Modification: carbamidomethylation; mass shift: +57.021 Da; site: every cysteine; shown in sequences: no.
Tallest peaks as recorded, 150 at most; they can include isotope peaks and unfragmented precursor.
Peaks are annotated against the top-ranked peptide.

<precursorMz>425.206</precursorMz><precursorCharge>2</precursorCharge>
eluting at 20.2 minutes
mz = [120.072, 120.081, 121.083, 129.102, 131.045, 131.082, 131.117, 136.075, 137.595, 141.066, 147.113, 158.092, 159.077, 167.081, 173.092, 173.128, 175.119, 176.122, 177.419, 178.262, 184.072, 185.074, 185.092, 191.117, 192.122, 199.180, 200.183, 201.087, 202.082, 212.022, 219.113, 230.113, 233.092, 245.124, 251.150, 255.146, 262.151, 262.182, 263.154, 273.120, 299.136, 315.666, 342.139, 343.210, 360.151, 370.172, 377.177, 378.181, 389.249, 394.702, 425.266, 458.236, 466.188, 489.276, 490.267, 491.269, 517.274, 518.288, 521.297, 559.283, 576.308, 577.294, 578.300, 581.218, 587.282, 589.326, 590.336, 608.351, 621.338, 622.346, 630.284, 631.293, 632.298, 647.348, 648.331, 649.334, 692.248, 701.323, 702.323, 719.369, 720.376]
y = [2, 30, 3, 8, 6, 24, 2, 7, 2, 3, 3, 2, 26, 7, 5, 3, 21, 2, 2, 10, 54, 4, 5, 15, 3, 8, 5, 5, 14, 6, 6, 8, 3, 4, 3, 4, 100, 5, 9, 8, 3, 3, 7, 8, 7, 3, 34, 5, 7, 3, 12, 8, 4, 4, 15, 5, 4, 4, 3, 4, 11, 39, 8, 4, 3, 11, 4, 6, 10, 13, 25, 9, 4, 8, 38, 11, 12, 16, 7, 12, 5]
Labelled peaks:
175.12 → y1 +R
262.15 → y2 +S
490.27 → y4 +DL
577.29 → y5 +S
648.33 → y6 +A
719.37 → y7 +A
131.05 → b1 +[Carbamyl]-S
202.08 → b2 +A
273.12 → b3 +A
360.15 → b4 +S
158.09 → y1-NH3
559.28 → y5-H2O
315.67 → y6-H2O^2
184.07 → b2-H2O
342.14 → b4-H2O
245.12 → a3
131.08 → AS-CO internal
141.07 → AS-H2O internal
159.08 → AS internal
230.11 → AAS internal
176.12 → y1 iso1
185.07 → b2-H2O iso1
263.15 → y2 iso1
491.27 → y4 iso1
578.30 → y5 iso1
649.33 → y6 iso1
720.38 → y7 iso1
Candidates:
1) [Carbamyl]-SAASDLSR - 0.65
2) [Carbamyl]-SASADLSR - 0.10
3) anything else - 0.25
Measured neutral mass: 848.397 Da

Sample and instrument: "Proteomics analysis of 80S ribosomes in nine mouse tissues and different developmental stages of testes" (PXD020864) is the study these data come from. Derived from Mus musculus. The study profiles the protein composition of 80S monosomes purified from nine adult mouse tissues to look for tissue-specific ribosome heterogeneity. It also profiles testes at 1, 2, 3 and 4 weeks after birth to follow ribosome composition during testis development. Experimental condition: material: brain; time: adult; extract: 80S ribosome (monosome) proteins. Proteins were proteolysed with trypsin. Acquisition: HCD on Orbitrap Fusion Lumos.